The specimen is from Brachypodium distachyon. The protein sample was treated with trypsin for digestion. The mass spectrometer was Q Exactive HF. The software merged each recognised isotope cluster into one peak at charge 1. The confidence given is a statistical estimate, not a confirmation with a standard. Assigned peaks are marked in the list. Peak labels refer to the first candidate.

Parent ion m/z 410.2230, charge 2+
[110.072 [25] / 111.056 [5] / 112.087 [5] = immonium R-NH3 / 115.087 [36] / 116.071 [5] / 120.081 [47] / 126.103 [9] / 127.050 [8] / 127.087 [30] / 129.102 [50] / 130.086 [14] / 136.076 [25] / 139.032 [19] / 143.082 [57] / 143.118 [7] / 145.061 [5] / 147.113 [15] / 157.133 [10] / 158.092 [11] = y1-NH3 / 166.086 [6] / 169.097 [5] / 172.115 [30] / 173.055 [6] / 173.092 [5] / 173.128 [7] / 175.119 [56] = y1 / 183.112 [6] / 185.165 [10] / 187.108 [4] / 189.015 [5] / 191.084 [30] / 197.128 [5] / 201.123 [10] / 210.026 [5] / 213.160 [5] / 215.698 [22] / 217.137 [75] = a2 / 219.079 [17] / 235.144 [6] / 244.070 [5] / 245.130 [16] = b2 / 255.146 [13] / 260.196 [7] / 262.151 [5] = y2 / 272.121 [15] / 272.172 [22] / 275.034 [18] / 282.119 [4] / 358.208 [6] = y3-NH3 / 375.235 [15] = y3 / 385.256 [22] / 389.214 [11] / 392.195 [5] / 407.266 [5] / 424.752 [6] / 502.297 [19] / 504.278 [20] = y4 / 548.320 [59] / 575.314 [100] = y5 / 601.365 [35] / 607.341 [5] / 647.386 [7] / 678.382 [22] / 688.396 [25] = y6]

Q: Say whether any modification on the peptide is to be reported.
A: None.

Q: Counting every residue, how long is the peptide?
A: Length: 7 residues.

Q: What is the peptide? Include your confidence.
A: MLAELSR (confidence 0.99)

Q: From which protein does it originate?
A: T-complex protein 1 subunit delta (LOC100840540, I1HZW0), residues 81 to 87.

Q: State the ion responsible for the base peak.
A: The ion at m/z 575.314 is y5, corresponding to the last 5 residues (AELSR), charge 1+.

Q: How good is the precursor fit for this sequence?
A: Calculated m/z 410.2233 implies an error of -0.7 ppm.